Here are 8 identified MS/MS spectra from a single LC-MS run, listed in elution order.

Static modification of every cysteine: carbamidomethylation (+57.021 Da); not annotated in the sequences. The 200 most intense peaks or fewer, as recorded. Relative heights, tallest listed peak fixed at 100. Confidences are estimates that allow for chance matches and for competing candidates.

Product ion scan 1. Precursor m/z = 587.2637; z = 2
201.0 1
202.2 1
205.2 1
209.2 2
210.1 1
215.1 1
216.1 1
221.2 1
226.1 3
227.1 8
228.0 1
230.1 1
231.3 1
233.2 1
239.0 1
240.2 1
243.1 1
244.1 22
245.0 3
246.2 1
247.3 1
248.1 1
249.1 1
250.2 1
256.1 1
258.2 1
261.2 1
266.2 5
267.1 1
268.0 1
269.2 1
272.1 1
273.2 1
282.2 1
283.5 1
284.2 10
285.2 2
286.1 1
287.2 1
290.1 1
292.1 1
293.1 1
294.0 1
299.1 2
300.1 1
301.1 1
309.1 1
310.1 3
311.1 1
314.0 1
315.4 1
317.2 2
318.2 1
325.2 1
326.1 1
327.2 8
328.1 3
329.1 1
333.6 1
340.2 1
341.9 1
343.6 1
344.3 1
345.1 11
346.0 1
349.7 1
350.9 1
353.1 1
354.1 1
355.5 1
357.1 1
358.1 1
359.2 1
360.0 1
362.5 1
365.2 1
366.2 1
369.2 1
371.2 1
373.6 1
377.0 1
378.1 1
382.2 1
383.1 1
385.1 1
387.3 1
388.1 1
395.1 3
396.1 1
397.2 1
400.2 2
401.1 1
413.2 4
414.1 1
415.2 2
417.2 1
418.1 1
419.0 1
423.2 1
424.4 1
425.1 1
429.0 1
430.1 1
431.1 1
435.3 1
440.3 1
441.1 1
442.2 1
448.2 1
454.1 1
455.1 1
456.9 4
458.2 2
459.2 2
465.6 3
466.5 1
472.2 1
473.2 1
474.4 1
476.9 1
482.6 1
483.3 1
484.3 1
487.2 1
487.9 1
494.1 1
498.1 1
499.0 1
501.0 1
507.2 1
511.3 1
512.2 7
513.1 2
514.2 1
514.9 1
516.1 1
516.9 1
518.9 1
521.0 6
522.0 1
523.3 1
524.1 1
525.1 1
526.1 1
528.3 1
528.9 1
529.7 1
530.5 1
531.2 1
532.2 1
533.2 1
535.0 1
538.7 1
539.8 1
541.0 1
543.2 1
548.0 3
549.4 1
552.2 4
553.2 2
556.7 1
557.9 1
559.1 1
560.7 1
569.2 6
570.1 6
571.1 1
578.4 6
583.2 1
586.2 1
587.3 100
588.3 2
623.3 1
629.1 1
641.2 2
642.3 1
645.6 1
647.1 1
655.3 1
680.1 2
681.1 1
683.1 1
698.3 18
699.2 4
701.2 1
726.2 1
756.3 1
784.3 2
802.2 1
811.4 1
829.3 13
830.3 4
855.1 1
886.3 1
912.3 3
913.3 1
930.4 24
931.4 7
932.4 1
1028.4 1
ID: DQTMGEVEHK
Confidence: 99%
Interpreted peaks:
ion	m/z
y2	284.2
y3	413.2
y4	512.2
y5	641.2
y6	698.3
y7	829.3
y7²⁺	415.2
y8	930.4
y8²⁺	465.6
b2	244.1
b3	345.1
y2-H2O	266.2
y3-H2O	395.1
y5-H2O	623.3
y7-H2O	811.4
b2-H2O	226.1
b2-NH3	227.1
b3-H2O	327.2
b4-H2O	458.2
b4-NH3	459.2
b5-NH3	516.1
a3	317.2
prec-H2O²⁺	578.4
y3 13C	414.1
y4 13C	513.1
y5 13C	642.3
y6 13C	699.2
y7 13C	830.3
y8 13C	931.4

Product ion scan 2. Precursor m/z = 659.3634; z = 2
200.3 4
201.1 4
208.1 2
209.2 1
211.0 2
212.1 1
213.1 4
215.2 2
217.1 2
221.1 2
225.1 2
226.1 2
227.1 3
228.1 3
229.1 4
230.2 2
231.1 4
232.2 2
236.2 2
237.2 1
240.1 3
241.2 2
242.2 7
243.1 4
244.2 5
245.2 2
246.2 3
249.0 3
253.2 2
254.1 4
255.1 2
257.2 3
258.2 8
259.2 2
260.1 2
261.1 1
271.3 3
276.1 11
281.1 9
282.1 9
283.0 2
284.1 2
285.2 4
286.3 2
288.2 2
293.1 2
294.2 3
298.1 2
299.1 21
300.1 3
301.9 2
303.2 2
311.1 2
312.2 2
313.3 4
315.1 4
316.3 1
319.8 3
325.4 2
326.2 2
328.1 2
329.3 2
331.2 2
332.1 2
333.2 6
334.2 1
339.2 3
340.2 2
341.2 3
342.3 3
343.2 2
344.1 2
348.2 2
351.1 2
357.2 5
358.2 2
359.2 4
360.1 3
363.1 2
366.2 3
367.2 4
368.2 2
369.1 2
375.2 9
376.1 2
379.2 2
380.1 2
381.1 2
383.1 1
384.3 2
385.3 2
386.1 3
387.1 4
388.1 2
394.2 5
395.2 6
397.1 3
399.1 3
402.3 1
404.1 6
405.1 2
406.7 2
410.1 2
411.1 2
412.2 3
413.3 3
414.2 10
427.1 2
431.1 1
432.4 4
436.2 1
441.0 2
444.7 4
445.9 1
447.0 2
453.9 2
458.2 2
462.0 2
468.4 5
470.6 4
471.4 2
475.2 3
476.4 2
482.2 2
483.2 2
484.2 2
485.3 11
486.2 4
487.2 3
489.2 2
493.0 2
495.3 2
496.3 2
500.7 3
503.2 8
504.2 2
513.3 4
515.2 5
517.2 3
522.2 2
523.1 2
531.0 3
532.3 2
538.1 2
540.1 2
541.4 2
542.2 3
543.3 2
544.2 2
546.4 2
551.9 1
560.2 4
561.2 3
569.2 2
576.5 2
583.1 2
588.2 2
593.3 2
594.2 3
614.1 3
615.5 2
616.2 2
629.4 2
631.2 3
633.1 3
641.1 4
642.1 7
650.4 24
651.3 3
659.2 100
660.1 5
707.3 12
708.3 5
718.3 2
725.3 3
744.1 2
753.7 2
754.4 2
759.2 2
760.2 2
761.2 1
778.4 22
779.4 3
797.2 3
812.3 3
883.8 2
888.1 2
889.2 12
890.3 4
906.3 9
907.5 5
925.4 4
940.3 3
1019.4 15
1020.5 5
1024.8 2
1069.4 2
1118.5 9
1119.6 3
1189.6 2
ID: QAVLQAGFQVEK
Confidence: 99%
Interpreted peaks:
ion	m/z
y2	276.1
y3	375.2
y4	503.2
y6	707.3
y7	778.4
y8	906.3
y9	1019.4
y10	1118.5
y11	1189.6
b3	299.1
b4	412.2
b5	540.1
b3-H2O	281.1
b4-H2O	394.2
b4-NH3	395.2
b5-H2O	522.2
b6-H2O	593.3
a4	384.3
y3 13C	376.1
y4 13C	504.2
y6 13C	708.3
y7 13C	779.4
y8 13C	907.5
y9 13C	1020.5
y10 13C	1119.6

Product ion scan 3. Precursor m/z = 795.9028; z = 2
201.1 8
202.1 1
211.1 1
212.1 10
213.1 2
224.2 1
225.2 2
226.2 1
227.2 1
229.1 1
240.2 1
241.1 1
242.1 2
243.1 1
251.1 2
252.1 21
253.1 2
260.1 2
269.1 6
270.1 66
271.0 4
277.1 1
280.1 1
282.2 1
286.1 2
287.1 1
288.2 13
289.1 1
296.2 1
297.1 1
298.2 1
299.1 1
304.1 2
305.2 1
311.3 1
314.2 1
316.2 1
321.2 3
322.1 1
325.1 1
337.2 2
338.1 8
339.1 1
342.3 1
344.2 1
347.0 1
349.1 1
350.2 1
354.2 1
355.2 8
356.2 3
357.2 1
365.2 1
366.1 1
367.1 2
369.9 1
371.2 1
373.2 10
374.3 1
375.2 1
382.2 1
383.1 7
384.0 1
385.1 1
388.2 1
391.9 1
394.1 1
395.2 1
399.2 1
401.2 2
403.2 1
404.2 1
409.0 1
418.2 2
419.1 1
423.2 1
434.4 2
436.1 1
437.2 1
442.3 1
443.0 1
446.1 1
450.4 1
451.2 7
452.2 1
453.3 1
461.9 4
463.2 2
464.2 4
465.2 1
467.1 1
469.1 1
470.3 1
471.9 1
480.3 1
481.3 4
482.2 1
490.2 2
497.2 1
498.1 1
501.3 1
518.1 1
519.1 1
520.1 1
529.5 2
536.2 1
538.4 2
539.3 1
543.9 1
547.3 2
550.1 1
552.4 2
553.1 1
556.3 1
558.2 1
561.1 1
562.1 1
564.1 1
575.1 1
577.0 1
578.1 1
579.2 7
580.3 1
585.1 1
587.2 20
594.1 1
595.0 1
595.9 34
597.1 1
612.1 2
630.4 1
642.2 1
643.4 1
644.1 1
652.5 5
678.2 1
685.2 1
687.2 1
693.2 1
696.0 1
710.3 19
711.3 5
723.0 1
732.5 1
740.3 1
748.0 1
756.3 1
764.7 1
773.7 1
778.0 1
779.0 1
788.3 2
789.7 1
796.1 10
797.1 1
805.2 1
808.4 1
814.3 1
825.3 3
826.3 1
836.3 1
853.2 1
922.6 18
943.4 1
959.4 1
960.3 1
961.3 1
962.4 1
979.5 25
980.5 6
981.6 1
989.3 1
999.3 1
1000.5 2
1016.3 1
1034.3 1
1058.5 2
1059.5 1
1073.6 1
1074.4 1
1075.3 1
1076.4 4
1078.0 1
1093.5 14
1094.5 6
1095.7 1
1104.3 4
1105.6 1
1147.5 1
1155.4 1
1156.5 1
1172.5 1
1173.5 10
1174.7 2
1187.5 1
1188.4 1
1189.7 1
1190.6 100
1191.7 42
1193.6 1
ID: ISSLPNGPDMQLYR
Confidence: 99%
Interpreted peaks:
ion	m/z
y2	338.1
y3	451.2
y4	579.2
y5	710.3
y6	825.3
y7	922.6
y7²⁺	461.9
y8	979.5
y9	1093.5
y9²⁺	547.3
y10	1190.6
y10²⁺	595.9
b2	201.1
b3	288.2
b4	401.2
y2-NH3	321.2
y9-NH3	1076.4
y10-NH3	1173.5
b3-H2O	270.1
b4-H2O	383.1
a3	260.1
a4	373.2
y10-H2O²⁺ or y10-NH3²⁺	587.2
b4-H2O 13C	384.0
y3 13C	452.2
y4 13C	580.3
y5 13C	711.3
y6 13C	826.3
y8 13C	980.5
y9 13C	1094.5
y10-NH3 13C	1174.7
y10 13C	1191.7

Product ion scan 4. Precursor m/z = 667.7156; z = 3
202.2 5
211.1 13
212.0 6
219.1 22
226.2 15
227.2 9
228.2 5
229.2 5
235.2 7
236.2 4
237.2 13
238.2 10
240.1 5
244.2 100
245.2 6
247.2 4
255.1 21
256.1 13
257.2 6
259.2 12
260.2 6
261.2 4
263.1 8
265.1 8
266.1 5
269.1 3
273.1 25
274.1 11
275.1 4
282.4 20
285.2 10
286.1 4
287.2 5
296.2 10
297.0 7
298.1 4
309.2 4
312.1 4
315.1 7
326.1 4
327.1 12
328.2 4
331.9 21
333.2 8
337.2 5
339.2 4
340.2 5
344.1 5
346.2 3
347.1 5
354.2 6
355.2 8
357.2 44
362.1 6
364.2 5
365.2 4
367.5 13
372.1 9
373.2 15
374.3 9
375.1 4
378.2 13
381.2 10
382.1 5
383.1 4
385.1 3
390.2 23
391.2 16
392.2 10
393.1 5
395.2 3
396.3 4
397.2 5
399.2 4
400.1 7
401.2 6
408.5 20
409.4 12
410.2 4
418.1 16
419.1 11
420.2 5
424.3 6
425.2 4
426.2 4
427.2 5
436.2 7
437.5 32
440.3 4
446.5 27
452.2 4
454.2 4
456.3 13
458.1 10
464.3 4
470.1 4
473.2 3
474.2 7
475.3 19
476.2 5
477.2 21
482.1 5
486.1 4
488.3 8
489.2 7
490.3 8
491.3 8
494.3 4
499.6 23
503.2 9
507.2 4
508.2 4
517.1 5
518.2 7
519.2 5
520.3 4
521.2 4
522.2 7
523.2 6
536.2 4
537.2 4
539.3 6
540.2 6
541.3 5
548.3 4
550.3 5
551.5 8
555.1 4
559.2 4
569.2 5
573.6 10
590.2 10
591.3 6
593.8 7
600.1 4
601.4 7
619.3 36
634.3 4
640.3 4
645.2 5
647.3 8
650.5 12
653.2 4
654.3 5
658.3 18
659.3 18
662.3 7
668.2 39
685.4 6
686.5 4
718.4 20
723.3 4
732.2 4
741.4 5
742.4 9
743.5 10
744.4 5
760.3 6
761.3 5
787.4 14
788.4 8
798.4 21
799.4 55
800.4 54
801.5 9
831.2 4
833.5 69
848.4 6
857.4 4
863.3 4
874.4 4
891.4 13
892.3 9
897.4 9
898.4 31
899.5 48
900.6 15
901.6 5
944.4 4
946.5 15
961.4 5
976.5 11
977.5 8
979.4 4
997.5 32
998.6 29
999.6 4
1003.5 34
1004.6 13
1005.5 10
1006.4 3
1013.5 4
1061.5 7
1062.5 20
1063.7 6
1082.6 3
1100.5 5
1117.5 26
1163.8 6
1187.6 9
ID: RSHPLAATGLPLEGIALER
Confidence: 99%
Interpreted peaks:
ion	m/z
y4	488.3
y5	601.4
y6	658.3
y7	787.4
y9	997.5
b2	244.2
b3	381.2
b5²⁺	296.2
b6²⁺	331.9
b9	891.4
b9²⁺	446.5
b2-H2O	226.2
b9-H2O²⁺	437.5
y7 13C	788.4
b9 13C	892.3

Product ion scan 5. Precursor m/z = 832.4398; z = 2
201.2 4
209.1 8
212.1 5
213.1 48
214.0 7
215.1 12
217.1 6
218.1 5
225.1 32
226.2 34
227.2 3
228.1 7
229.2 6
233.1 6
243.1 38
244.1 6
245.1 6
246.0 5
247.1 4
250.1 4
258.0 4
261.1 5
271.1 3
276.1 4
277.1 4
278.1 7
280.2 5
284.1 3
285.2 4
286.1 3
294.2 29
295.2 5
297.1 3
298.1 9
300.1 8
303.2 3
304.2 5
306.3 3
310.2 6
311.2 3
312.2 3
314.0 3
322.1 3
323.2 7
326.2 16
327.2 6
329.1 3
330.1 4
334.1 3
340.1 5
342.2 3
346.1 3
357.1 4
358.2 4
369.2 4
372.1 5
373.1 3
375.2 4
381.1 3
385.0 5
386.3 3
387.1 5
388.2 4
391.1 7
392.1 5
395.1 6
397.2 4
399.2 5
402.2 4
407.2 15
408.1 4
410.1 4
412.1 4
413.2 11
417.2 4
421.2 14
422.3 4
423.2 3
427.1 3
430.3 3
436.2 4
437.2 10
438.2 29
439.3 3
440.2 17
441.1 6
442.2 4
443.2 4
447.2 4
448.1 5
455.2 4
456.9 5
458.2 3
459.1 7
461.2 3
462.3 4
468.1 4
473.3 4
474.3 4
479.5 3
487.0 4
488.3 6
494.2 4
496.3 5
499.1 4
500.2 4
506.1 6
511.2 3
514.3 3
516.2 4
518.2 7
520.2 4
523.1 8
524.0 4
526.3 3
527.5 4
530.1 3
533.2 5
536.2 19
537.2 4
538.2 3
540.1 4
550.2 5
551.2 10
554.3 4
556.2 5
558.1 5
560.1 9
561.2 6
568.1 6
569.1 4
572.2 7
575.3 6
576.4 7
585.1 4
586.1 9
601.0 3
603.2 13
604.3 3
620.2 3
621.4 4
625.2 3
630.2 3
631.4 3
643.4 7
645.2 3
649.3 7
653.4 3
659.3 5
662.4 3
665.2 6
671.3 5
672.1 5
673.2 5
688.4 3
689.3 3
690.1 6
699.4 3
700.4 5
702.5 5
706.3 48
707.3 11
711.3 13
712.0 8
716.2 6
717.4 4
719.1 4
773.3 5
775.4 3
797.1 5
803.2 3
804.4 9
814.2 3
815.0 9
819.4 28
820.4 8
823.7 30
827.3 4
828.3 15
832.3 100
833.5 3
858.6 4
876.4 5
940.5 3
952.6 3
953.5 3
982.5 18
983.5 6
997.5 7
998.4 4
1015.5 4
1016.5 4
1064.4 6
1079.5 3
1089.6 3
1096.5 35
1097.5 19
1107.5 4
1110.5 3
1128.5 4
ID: QNPDINYIGIELFK
Confidence: 99%
Interpreted peaks:
ion	m/z
y2	294.2
y3	407.2
y4	536.2
y5	649.3
y6	706.3
y7	819.4
y8	982.5
y9	1096.5
b2	243.1
b3	340.1
b4	455.2
b5	568.1
b10	1128.5
y2-H2O	276.1
y4-H2O	518.2
y9-NH3	1079.5
b2-H2O	225.1
b3-H2O	322.1
b3-NH3	323.2
b4-H2O	437.2
b5-H2O	550.2
b5-NH3	551.2
b6-NH3	665.2
b7-H2O	827.3
b7-NH3	828.3
b10-H2O	1110.5
a2	215.1
a3	312.2
a4	427.1
prec-H2O²⁺	823.7
y3 13C	408.1
y4 13C	537.2
y6 13C	707.3
y7 13C	820.4
y8 13C	983.5
y9 13C	1097.5

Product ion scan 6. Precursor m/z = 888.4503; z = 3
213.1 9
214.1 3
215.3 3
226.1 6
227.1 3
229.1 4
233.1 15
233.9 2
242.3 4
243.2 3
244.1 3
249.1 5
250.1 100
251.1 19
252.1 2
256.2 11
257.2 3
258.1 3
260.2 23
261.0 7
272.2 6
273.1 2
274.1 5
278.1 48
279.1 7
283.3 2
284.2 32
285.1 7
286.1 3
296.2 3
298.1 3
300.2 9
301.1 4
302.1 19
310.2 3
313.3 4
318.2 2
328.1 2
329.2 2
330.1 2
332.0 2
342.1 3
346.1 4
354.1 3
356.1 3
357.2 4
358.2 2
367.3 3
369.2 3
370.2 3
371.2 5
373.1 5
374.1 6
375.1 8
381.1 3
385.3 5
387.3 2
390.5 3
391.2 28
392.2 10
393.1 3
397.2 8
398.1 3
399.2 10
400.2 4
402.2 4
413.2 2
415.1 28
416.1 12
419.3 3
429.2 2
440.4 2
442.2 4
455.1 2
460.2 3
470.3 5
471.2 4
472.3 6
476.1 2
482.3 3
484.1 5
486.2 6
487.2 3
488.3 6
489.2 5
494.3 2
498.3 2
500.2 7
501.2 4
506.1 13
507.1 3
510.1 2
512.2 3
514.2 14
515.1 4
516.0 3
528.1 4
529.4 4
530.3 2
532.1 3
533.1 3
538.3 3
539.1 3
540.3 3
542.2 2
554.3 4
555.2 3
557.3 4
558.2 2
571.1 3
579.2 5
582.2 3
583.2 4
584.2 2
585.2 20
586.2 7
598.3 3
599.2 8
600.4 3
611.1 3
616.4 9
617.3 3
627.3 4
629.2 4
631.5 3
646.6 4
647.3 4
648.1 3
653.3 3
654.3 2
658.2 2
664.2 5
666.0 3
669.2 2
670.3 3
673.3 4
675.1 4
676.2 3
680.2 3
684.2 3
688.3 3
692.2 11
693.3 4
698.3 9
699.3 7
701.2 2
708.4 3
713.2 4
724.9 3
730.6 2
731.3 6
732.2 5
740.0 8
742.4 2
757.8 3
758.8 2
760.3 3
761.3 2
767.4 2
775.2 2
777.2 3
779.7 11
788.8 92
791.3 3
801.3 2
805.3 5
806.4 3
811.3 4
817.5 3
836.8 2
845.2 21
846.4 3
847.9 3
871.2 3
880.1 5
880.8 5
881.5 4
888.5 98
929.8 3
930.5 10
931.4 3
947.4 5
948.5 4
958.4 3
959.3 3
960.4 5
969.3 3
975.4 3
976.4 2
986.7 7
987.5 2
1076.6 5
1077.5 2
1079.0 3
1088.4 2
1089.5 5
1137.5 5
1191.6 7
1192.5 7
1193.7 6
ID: NYIDWLVALPWTDETDDKLDLK
Confidence: 99%
Interpreted peaks:
ion	m/z
y2	260.2
y3	375.1
y5	616.4
y10	1191.6
y12²⁺	740.0
y13²⁺	788.8
y14²⁺	845.2
b2	278.1
b3	391.2
b4	506.1
b5	692.2
a2	250.1
b3 13C	392.2
b4 13C	507.1
y5 13C	617.3
b5 13C	693.3

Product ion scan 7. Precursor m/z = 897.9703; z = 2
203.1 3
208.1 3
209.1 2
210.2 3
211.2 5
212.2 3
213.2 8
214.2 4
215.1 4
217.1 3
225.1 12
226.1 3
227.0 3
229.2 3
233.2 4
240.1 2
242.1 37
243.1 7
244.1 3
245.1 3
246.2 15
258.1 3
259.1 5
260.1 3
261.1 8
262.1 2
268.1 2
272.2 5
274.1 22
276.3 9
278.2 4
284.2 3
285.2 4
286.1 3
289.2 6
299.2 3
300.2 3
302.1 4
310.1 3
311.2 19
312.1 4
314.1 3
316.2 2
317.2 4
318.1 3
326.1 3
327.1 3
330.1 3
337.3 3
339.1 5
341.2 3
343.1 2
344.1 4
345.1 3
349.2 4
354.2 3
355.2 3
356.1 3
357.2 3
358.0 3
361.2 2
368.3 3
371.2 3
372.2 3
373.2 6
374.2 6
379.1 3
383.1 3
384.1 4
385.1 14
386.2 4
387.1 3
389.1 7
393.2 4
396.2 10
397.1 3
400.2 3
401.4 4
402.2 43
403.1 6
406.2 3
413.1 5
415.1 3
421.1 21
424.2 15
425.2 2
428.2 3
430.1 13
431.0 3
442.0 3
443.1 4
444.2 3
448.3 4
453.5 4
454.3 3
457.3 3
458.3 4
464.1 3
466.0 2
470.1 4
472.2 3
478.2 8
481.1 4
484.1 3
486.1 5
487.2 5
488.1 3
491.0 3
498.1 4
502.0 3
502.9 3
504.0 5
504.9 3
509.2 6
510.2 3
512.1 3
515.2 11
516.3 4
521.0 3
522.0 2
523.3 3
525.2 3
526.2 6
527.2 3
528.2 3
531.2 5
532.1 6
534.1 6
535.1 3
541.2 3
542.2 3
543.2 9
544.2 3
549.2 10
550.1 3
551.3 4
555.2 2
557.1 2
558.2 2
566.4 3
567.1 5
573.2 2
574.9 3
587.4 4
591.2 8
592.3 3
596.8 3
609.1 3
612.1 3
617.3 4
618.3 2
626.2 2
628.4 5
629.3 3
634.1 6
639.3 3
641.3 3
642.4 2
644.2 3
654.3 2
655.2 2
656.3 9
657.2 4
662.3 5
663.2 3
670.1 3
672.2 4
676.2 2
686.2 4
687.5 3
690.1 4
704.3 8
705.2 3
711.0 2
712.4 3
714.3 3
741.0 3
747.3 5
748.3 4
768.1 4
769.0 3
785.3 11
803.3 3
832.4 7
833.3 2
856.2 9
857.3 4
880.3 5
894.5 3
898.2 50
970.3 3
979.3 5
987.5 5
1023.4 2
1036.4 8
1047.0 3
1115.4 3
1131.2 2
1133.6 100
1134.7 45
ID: IQCLFPGFQLLEAMK
Confidence: 99%
Interpreted peaks:
ion	m/z
y3	349.2
y4	478.2
y5	591.2
y9	1036.4
y10	1133.6
b2	242.1
b3	402.2
b4	515.2
b5	662.3
b2-NH3	225.1
b3-H2O	384.1
b3-NH3	385.1
b4-NH3	498.1
b3-NH3 13C	386.2
b3 13C	403.1
b4 13C	516.3
y5 13C	592.3
y10 13C	1134.7

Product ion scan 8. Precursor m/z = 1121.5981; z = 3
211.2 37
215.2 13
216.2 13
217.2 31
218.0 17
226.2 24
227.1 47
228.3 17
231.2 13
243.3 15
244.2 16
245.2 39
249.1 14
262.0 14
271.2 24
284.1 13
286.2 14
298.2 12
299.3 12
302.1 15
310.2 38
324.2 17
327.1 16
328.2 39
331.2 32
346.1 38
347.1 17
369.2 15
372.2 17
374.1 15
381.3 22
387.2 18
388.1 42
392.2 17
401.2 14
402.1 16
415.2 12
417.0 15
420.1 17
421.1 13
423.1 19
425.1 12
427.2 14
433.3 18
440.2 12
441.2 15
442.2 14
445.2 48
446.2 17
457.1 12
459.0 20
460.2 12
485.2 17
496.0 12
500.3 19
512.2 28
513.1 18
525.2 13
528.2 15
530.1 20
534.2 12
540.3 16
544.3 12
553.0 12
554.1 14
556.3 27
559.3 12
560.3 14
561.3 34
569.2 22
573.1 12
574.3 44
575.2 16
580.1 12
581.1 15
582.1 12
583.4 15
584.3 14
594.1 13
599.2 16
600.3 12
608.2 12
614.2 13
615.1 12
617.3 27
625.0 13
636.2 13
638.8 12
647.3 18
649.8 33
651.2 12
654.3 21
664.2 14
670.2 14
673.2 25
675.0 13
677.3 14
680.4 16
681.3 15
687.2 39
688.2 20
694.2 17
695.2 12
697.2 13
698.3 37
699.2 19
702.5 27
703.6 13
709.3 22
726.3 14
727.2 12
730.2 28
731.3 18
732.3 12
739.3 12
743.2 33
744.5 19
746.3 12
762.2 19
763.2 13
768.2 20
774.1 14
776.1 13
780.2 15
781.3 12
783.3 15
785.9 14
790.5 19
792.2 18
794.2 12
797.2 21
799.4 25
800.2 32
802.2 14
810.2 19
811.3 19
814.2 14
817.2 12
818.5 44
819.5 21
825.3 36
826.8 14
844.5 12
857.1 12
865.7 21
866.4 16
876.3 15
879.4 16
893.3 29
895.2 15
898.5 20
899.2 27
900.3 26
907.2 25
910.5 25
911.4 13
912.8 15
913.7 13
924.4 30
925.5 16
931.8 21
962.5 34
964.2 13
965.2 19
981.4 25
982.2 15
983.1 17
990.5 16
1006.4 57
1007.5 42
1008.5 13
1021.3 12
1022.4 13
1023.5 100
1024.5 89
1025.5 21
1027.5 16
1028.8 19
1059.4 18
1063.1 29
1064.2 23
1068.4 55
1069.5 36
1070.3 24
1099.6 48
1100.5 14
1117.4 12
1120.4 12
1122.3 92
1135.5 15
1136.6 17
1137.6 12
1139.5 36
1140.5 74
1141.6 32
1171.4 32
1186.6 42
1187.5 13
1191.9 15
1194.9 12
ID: LLVNEQLNVPLIGFSGAPFTLASYMIEGGPSK
Confidence: 98%
Interpreted peaks:
ion	m/z
y3	331.2
y4	388.1
y5	445.2
y6	574.3
y8	818.5
y9	981.4
y10	1068.4
y11	1139.5
b2	227.1
b4	440.2
b6	697.2
b8	924.4
b9	1023.5
a3	298.2
y5 13C	446.2
y6 13C	575.2
y8 13C	819.5
b8 13C	925.5
y9 13C	982.2
y10 13C	1069.5

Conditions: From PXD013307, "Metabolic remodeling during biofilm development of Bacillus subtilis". Origin (species): Bacillus subtilis subsp. subtilis NCIB 3610 = ATCC 6051 = DSM 10. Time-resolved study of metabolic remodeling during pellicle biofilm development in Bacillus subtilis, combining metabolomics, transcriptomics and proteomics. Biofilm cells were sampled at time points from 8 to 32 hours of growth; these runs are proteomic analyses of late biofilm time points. Enzymatic digestion was performed using trypsin. Fragmentation used: HCD. Fragments were measured at unit resolution, so match them within 0.5 m/z.